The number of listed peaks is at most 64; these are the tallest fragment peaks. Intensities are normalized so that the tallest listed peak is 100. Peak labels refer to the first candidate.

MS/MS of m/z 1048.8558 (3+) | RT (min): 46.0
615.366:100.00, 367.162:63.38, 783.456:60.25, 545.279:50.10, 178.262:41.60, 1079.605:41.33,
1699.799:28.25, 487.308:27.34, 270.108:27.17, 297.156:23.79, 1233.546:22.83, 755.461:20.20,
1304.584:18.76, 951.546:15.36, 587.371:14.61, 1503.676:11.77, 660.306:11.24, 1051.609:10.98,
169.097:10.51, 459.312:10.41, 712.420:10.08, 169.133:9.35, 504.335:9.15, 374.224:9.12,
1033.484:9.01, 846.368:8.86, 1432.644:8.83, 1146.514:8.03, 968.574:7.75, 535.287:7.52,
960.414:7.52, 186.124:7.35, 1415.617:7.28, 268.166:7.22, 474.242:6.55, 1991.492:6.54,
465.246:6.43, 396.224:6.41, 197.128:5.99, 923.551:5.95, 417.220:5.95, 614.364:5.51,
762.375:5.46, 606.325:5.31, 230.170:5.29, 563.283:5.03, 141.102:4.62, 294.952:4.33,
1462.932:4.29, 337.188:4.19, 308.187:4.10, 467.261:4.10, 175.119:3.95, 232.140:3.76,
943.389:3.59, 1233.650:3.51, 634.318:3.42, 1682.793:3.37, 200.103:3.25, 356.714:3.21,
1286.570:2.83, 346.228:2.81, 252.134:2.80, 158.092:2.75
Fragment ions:
175.12  y1 +R
232.14  y2 +G
417.22  y5 +GGA
474.24  y6 +G
545.28  y7 +A
660.31  y8 +D
846.37  y10 +GE
960.41  y11 +N
1146.51  y13 +VS
1233.55  y14 +S
1304.58  y15 +A
1432.64  y16 +Q
1503.68  y17 +A
1699.80  y19 +PV
1033.48  y23++
374.22  b2 +(tmt)-GS
487.31  b3 +L
615.37  b4 +Q
712.42  b5 +P
783.46  b6 +A
951.55  b8 +PA
1079.61  b9 +Q
158.09  y1-NH3
943.39  y11-NH3
1286.57  y15-H2O
1415.62  y16-NH3
346.23  a2
459.31  a3
587.37  a4
755.46  a6
923.55  a8
1051.61  a9
141.10  int(PA-CO)
169.10  int(PA)
169.13  int(PV-CO)
197.13  int(PV)
200.10  int(AQ)
252.13  int(PPG)
268.17  int(PVA)
270.11  int(PGD)
297.16  int(QPA)
337.19  int(PAPA)
367.16  int(PPGD)
396.22  int(PVAQ)
465.25  int(PAPAQ)
467.26  int(PVAQA)
563.28  int(PPGDPV)
230.17  intact tag
Best hit: (tmt)-GSLQPAPAQPPGDPVAQASVSNGEDAGGGAGR 0.99
Mods: a TMT 6/10/11-plex tag on the N-terminus
Formula: C128[13C]4H211N40[15N]O48
Theoretical neutral mass: 3143.5435 Da
Mass error: +0.7 ppm
Matched intensity: 86%
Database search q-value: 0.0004
Protein: Ubiquitin domain-containing protein UBFD1 (Ubfd1, A0A9J7JJ80)
Taxon: Cricetulus griseus
Neutral mass: 3143.546 Da

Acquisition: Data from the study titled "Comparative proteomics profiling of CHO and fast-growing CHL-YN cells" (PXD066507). The sample derives from Cricetulus griseus. Sample details: tmt channels: CHO-K1-IgG cells, CHL-YN-IgG cells, lung tissue (triplicates); fraction: 23. Protease: trypsin. Mass spectrometer Orbitrap Fusion Lumos, fragmentation HCD.